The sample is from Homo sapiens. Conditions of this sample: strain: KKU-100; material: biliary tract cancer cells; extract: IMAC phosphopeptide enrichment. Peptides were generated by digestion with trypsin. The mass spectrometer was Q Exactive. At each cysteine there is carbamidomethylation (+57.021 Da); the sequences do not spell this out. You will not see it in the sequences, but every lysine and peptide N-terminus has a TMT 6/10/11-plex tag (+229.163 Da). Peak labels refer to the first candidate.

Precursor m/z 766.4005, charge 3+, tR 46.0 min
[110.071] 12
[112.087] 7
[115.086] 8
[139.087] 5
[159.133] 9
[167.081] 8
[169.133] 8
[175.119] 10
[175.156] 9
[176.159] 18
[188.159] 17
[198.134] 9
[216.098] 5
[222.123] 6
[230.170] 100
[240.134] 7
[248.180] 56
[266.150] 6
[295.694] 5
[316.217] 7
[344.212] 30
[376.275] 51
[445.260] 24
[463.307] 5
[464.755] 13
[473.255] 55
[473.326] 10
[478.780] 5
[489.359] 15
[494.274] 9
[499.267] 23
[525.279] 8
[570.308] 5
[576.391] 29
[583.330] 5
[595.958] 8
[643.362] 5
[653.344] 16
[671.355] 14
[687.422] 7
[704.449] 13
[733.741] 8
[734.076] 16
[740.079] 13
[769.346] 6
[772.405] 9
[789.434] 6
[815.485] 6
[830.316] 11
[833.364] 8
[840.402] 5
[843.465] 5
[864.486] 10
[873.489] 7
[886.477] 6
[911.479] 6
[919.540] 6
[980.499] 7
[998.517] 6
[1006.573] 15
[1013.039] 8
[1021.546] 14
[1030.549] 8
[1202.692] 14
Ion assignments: {"y1+": 376.275, "y2+": 489.359, "y3+": 576.391, "y4+": 704.449, "y6+": 919.540, "y7+": 1006.573, "y9+": 1202.692, "b1+": 344.212, "b2+": 473.255, "b3+": 570.308, "b4+": 671.355, "b5+": 772.405, "b6++": 464.755, "y4-NH3+": 687.422, "y5-NH3+": 815.485, "b4-H2O+": 653.344, "b6-NH3+": 911.479, "b7-H3PO4++": 499.267, "a1+": 316.217, "a2+": 445.260, "a4+": 643.362, "p-H3PO4+++": 733.741, "int(SQ)": 216.098, "imm. R-NH3": 112.087, "cleaved tag": 230.170, "p-H3PO4+++ 13C": 734.076}
Likeliest peptide: NEPTTRS[Phospho]PVSSQQSLK - confident
Theoretical neutral mass: 2296.1830 Da
Mass error: -1.4 ppm
Matched intensity: 58%
Backbone bonds with an ion: 13 of 15
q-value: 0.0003
Species: Homo sapiens
Precursor neutral mass: 2296.180 Da